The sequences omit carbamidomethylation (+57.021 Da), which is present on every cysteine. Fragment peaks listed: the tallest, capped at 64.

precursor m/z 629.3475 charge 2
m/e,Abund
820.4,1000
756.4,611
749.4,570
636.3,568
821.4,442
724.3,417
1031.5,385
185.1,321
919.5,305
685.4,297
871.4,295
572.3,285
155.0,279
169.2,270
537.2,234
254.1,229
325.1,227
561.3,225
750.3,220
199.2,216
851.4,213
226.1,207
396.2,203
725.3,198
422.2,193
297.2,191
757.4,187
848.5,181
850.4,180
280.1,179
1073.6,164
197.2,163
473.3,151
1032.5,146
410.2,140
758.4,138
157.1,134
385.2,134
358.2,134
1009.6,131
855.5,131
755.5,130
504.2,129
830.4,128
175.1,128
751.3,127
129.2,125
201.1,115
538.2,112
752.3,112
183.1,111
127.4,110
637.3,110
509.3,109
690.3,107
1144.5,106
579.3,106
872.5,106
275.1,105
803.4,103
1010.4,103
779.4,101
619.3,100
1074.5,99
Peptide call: LAGPVAIVDM[Oxidation]GAK, very strong
Modifications: oxidation on M10; Precursor mass error: +0.5 ppm; Explained intensity: 39%; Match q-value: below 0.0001; Species: Trichodesmium erythraeum; Observed mass: 1256.680 Da; Order taken from the database: G3-P4, G11-K13
Identified fragments:
820.4: y8
749.4: y7
636.3: y6
821.4: y8 isotope
185.1: b2
919.5: y9
537.2: y5
750.3: y7 isotope
422.2: y4
1073.6: y11
410.2: a5
157.1: a2
201.1: y2-NH3
538.2: y5 isotope
637.3: y6 isotope
509.3: b6
1144.5: y12
275.1: y3
803.4: y8-NH3
619.3: y6-NH3
1074.5: y11 isotope

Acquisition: The sample was prepared from Trichodesmium erythraeum IMS101. The sample: strain: IMS101. For digestion, trypsin was used. Measurements were performed with Orbitrap Fusion as the instrument. MS2 resolution: low (0.5 m/z tolerance).